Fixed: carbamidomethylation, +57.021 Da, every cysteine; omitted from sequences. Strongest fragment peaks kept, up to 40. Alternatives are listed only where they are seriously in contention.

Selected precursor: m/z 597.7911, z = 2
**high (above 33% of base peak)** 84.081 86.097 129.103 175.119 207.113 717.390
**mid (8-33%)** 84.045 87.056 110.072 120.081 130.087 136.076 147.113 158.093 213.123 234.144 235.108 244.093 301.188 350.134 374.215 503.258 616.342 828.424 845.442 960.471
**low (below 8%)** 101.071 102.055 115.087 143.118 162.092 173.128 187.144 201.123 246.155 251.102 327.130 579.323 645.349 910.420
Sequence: SFDQTLEGAAR, probability 0.99
Monoisotopic mass: 1193.5677 Da
Precursor mass error: -0.0 ppm
Stretches of unproven order: S1-F2, G8-A9
Ion assignments: imm E-18 = 84.045, imm L/I = 86.097, imm Q = 101.071, imm E = 102.055, imm F = 120.081, y1-17 = 158.093, y1 = 175.119, a2 = 207.113, b2 = 235.108, int. DQ = 244.093, y2 = 246.155, b3 = 350.134, y4 = 374.215, y5 = 503.258, y6 = 616.342, y7 = 717.390, y8-17 = 828.424, y8 = 845.442, y9 = 960.471

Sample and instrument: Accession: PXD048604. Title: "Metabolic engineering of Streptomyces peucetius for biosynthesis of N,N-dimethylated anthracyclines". Sampled organism(s): Streptomyces peucetius subsp. caesius. Protease: trypsin. Run on Q Exactive HF, fragmented with HCD.